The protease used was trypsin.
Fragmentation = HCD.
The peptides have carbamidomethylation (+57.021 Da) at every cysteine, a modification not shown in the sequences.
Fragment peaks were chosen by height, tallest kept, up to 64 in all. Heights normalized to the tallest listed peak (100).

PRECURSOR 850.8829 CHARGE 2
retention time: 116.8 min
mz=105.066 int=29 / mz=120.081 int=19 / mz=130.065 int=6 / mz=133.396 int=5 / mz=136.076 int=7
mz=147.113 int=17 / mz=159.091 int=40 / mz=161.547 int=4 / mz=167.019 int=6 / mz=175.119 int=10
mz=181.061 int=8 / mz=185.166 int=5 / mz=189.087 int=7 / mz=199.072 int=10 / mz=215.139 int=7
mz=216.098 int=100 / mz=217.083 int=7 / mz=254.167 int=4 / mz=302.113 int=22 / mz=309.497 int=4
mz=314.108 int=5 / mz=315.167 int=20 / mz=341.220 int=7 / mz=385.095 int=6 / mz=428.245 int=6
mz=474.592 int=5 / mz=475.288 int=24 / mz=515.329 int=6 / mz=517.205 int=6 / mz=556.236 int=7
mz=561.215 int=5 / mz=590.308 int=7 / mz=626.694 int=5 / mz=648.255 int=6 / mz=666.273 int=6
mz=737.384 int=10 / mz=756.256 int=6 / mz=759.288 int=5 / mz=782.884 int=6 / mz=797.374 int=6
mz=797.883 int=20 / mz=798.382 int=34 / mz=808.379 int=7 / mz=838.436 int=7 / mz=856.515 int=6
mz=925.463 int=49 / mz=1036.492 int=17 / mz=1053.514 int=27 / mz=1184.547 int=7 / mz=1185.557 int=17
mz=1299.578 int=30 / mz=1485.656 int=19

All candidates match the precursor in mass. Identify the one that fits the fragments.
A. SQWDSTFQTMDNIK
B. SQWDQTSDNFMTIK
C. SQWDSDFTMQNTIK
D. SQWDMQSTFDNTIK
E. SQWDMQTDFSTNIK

Choice D, SQWDMQSTFDNTIK.

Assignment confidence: secure
Peaks accounted for:
b2 216.098
y8 925.463
imm(W) 159.091
y11 1299.578
y9 1053.514
y4 475.288
int. WD 302.113
imm(F) 120.081
y12 1485.656
y9-NH3 1036.492
y1 147.113
b2-NH3 199.072
y6 737.384
y5 590.308
int. TI 215.139
y10 1184.547
y7 838.436
int. ST 189.087
b4 517.205
b5 648.255
b6-NH3 759.288
int. QWDM 561.215